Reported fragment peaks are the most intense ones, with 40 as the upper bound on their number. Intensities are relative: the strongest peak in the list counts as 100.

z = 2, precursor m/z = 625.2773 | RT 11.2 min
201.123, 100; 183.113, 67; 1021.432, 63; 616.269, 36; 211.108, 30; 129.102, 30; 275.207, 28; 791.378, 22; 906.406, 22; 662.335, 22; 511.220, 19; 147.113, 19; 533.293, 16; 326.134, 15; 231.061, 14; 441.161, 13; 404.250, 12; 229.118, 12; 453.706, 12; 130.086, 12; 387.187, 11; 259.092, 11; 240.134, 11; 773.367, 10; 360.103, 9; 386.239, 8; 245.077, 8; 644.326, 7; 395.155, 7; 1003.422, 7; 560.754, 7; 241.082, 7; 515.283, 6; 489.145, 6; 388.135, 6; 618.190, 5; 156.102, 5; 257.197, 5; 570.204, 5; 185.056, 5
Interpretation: EVDDEEEEKK [0.99]
Mods: none | Formula: C50H80N12O25 | Calculated monoisotopic mass: 1248.5358 Da | Matched intensity: 86% | Bonds covered: 9 of 9 | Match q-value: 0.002 | Peptide ends: one end was not made by the enzyme | Order not fixed by the main ion series: none
Matched peaks: 129.102 y_1-H2O; 130.086 y_1-NH3; 147.113 y_1; 201.123 a_2; 211.108 b_2-H2O; 229.118 b_2; 231.061 internal DD; 241.082 internal EE-H2O; 245.077 internal DE; 257.197 y_2-H2O; 259.092 internal EE; 275.207 y_2; 326.134 b_3-H2O; 360.103 internal DDE; 386.239 y_3-H2O; 387.187 y_6-H2O 2+; 388.135 internal EEE; 404.250 y_3; 441.161 b_4-H2O; 453.706 y_7 2+; 489.145 internal DDEE; 511.220 y_8 2+; 515.283 y_4-H2O; 533.293 y_4; 560.754 y_9 2+; 570.204 b_5-H2O; 616.269 precursor-H2O 2+; 644.326 y_5-H2O; 662.335 y_5; 773.367 y_6-H2O; 791.378 y_6; 906.406 y_7; 1003.422 y_8-H2O; 1021.432 y_8

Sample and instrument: The digesting enzyme was trypsin. MS instrument: Q Exactive | fragmentation: HCD.